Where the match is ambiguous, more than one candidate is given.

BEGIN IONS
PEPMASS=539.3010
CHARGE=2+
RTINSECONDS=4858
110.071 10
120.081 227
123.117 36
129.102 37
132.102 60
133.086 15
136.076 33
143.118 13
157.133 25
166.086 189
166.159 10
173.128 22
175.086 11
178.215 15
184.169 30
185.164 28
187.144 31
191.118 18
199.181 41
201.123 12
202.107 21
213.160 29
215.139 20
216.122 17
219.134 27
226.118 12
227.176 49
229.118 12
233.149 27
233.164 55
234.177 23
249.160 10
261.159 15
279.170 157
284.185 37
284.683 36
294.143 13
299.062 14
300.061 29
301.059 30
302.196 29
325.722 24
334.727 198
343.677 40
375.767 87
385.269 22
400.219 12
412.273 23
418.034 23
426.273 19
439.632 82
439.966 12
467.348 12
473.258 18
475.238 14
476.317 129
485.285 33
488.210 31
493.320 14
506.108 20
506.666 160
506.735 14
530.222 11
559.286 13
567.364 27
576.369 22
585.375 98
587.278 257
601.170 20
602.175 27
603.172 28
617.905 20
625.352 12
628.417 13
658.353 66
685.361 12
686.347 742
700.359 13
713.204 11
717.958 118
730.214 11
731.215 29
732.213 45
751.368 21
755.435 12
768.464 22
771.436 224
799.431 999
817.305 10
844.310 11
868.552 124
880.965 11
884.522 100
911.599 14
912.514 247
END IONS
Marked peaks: y1 at 166.09; y2 at 279.17; b4 at 488.21; b5 at 587.28; b5²⁺ at 294.14; b6 at 686.35; b6²⁺ at 343.68; b7 at 799.43; b7²⁺ at 400.22; b8 at 912.51; y2-H2O at 261.16; a5 at 559.29; a6 at 658.35; a7 at 771.44; a8 at 884.52; internal VL-CO at 185.16; internal LL-CO at 199.18; internal EV-CO at 201.12; internal VL at 213.16; internal LL at 227.18; internal EV at 229.12; imm. F at 120.08
Best candidate: RDSEVVLLF
Conf.: confident, 98%
Alternative assignments: n/a
Mods: none
Calculated mass: 1076.5866 Da
Error: +0.8 ppm
Organism: Homo sapiens
Residues the ladder does not order: R1-E4

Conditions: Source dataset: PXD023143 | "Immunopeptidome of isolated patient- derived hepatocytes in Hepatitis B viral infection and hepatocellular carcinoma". Species: Homo sapiens. Conditions of this sample: extract: HLA-I bound peptides (immunoprecipitation). Sample preparation did not include digestion with a protease. Peptides were fragmented with HCD and the spectra were recorded on Orbitrap Fusion Lumos.